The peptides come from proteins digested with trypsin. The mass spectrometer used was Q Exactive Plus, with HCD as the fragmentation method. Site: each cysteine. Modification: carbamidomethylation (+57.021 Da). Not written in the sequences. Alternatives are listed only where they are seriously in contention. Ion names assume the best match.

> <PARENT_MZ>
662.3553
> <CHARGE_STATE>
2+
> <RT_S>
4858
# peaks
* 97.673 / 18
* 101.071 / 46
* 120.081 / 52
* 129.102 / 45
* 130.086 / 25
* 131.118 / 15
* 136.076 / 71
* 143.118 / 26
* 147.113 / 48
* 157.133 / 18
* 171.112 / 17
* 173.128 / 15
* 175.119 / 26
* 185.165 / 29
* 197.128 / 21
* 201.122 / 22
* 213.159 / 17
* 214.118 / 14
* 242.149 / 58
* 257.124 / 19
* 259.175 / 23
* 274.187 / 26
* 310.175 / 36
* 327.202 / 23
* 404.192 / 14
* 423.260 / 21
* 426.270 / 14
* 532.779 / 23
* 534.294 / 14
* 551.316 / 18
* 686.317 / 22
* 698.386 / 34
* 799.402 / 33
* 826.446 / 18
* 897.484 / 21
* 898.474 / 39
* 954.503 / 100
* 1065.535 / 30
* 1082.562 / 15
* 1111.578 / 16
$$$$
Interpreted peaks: a2 101.07; imm(F) 120.08; y1-H2O 129.10; y1-NH3 130.09; imm(Y) 136.08; internal GL-CO 143.12; y1 147.11; internal GL 171.11; b3 242.15; internal QGA 257.12; y2 310.18; internal QFQ 404.19; y3 423.26; y4-NH3 534.29; y4 551.32; y5 698.39; y6 826.45; y7 897.48; y8 954.50; y9-NH3 1065.54; y9 1082.56
Match: AGLQGAQFQLYK [confident]
Mass error: -1.7 ppm
Explained intensity: 64%
Precursor neutral mass: 1322.696 Da
Order not fixed by the main ion series: A1-L3